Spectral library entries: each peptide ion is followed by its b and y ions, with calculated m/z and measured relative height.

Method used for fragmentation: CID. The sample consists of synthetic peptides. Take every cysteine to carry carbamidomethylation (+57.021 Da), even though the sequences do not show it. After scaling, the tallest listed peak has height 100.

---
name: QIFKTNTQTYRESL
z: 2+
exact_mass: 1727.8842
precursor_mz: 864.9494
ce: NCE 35
mz_values: [389.218,417.229,499.251,504.278,517.313,531.783,606.796,618.361,667.341,670.844,691.365,732.404,744.378,755.886,768.389,799.402,800.920,833.452,896.447,961.510,997.495,1111.538,1212.585,1340.680,1487.749]
intensity_values: [11.8,5.9,5.9,35.3,11.8,11.8,23.5,11.8,35.3,47.1,29.4,64.7,88.2,58.8,58.8,94.1,76.5,41.2,29.4,5.9,35.3,88.2,100.0,35.3,23.5]
annotation: ["b3","b7++","y8++","y4","b4","b9++","y10++","b5","y5","y11++","b11++","b6","y12++","b12++","y6","b13++","y13++","b7","y7","b8","y8","y9","y10","y11","y12"]

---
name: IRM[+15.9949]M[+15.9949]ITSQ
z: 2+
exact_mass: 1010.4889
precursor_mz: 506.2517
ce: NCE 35
mz_values: [147.076,234.108,270.192,335.156,389.701,417.228,433.217,448.240,449.710,564.263,595.276,677.347,742.311,778.395,865.427]
intensity_values: [13.0,52.0,7.0,32.0,6.0,4.0,12.0,7.0,3.0,10.0,1.0,82.0,8.0,100.0,65.0]
annotation: ["y1","y2","b2","y3","b6++","b3","b7++","y4","y7++","b4","y5","b5","y6","b6","b7"]

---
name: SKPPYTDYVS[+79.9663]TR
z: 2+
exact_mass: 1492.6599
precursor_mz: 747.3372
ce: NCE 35
mz_values: [216.134,276.167,542.233,573.303,591.247,639.774,674.351,705.297,789.378,1051.510,1181.487,1278.540]
intensity_values: [1.0,2.0,1.0,1.0,100.0,62.0,1.0,3.0,3.0,2.0,3.0,6.0]
annotation: ["b2","y2","y4","b5","y9++","y10++","b6","y5","b7","b9","y9","y10"]